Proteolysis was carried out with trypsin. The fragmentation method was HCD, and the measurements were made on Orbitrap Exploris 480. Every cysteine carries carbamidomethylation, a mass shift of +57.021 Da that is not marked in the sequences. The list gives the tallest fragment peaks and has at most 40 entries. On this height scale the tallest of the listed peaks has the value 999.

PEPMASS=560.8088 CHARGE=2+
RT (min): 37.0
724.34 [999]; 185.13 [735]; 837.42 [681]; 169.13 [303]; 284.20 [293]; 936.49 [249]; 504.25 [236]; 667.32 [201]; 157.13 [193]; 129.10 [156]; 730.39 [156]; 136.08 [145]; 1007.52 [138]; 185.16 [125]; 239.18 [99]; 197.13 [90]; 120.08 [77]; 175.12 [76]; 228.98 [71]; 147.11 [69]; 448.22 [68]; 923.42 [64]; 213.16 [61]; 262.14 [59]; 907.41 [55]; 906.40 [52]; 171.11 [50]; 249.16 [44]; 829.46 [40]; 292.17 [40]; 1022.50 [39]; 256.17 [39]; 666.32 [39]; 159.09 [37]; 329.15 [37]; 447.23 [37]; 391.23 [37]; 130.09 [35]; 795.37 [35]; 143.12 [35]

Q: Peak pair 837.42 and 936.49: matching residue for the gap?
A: With a residue mass of 99.07, valine (V) matches the gap of 99.07.

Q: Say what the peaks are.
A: 136.08 imm. Y, 143.12 internal-AV-CO, 157.13 a2, 171.11 internal-AV, 175.12 y1, 185.13 b2, 213.16 internal-VL, 284.20 b3, 447.23 y4, 504.25 y5, 667.32 y6, 724.34 y7, 837.42 y8, 936.49 y9, 1007.52 y10

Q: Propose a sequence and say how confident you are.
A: IAVLGYGSQGR
Assignment confidence: 0.99

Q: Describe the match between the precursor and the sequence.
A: That is an error of -0.5 ppm, since the calculated m/z is 560.8091.

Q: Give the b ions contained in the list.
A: b2 and b3.